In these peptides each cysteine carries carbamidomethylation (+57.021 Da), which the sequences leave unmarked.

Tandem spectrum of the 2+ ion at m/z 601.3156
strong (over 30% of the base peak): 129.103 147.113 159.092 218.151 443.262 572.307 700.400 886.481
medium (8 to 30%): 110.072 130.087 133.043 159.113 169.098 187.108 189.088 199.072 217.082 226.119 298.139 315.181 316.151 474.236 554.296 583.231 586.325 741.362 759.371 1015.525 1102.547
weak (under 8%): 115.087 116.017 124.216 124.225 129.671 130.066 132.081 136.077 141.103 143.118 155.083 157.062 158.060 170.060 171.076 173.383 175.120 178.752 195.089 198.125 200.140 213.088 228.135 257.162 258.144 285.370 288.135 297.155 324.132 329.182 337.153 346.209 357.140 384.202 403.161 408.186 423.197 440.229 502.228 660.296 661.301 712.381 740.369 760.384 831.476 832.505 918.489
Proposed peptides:
- VSEWKEPQAK, 99%
Modifications: none | Mass error: +2.3 ppm | Cleavages seen: 9 of 9 | From protein: DNA damage-binding protein 1 (DDB1, Q16531) | Position in protein: 487-496 | Residues the ladder does not order: none
Identified fragments:
ion	m/z
y1-H2O	129.103
y1-NH3	130.087
y1	147.113
W immonium	159.092
a2	159.113
b2-H2O	169.098
b2	187.108
internal SE-CO	189.088
internal PQ-CO	198.125
internal SE-H2O	199.072
y2-H2O	200.140
internal SE	217.082
y2	218.151
internal PQ	226.119
internal KE	258.144
internal PQA	297.155
b3-H2O	298.139
internal WK	315.181
b3	316.151
y3-NH3	329.182
y3	346.209
internal SEW	403.161
y4	443.262
a4	474.236
b4	502.228
y5-H2O	554.296
y5	572.307
y6	700.400
b6-H2O	741.362
b6	759.371
y7	886.481
y8	1015.525
y9	1102.547

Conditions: The sample is from Homo sapiens. The technique used to fragment the peptides was HCD.